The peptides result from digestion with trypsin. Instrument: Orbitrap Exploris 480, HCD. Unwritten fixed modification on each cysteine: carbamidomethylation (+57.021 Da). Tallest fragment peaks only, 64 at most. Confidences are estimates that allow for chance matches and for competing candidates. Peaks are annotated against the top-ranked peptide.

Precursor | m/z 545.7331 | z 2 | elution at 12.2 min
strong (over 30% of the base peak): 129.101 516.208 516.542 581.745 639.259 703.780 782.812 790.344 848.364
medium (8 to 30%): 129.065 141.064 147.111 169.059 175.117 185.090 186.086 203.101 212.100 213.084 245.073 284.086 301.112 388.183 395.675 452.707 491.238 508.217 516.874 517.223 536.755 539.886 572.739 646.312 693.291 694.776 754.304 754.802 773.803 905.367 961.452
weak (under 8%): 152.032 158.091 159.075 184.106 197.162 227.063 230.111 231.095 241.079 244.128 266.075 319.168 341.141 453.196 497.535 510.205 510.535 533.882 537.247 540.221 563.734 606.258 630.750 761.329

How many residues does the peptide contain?
10 residues long.

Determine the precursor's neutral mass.
The m/z less the proton mass (1.00728), all multiplied by 2, is 1089.452 Da.

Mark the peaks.
y1 +R = 175.12, y4 +QGM = 491.24, y5 +D = 606.26, y6 +S = 693.29, y7 +P = 790.34, y7^2+ = 395.68, y8 +D = 905.37, y8^2+ = 453.20, y9^2+ +Q = 517.22, b2 +GQ = 186.09, b3 +D = 301.11, y9-H2O^2+ = 508.22, b2-NH3 = 169.06, b3-NH3 = 284.09, a2 = 158.09, internal QDP = 341.14

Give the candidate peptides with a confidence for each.
GQDPSDQGMR
Estimated probability: 99%
Could also be: none in contention